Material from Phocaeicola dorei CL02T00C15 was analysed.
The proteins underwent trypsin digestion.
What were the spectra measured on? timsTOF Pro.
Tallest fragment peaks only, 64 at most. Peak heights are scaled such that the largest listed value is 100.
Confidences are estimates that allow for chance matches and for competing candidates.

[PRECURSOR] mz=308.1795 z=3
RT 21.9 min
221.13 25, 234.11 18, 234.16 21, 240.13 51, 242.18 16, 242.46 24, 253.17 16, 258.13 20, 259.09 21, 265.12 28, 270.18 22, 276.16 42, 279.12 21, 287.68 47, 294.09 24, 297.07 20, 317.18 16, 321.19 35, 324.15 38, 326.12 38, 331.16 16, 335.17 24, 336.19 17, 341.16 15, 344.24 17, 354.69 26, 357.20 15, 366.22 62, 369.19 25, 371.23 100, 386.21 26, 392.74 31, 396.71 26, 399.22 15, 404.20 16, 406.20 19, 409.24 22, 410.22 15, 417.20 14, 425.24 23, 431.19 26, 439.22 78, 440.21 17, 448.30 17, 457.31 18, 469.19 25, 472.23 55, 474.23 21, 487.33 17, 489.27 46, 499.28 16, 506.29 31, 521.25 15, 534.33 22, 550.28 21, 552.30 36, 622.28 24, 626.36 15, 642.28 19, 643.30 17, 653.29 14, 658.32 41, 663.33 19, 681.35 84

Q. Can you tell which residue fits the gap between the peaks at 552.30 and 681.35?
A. Gap: 129.05 | Match: glutamate (E) | Residue mass: 129.04

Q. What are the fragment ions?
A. [(276.16, "y2 +EK"), (439.22, "y3 +Y"), (552.30, "y4 +L"), (681.35, "y5 +E"), (242.18, "b2 +IK"), (371.23, "b3 +E"), (663.33, "y5-H2O"), (396.71, "y6-NH3 2+"), (406.20, "int. ELY")]

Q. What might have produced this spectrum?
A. IKELYEK
How sure: probable, 85%

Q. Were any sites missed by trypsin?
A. Missed cleavages: 1; C-terminal to K2.

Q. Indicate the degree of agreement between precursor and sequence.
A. Error in ppm: -0.5 (calculated m/z 308.1797).